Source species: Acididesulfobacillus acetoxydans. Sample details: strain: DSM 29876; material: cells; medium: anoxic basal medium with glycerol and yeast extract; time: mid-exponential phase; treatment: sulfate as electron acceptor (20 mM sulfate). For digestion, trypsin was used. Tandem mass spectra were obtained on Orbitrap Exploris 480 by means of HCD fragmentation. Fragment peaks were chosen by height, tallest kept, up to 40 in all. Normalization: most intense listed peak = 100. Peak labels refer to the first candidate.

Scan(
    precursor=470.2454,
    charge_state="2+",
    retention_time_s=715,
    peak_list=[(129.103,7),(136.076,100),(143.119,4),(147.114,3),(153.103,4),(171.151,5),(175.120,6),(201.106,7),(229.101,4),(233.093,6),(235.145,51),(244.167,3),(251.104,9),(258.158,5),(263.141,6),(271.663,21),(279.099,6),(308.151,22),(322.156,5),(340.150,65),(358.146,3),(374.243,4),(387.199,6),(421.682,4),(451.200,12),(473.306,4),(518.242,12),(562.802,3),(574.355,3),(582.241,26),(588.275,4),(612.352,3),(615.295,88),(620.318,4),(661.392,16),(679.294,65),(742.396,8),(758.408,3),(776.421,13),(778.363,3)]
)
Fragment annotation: 147.114 [y1 +K], 374.243 [y3 +NL], 473.306 [y4 +V], 574.355 [y5 +T], 661.392 [y6 +S], 776.421 [y7 +D], 279.099 [b2 +YD], 129.103 [y1-H2O], 758.408 [y7-H2O], 251.104 [a2], 136.076 [immonium Y]
Best candidate: YDSTVNLK (99%)
PTMs: none; Share of listed intensity explained: 27%; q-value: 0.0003; Protein: CBS domain (DEACI_0209, A0A8S0W586); Residues: 81-88; Observed mass: 938.476 Da; Stretches of unproven order: N6-L7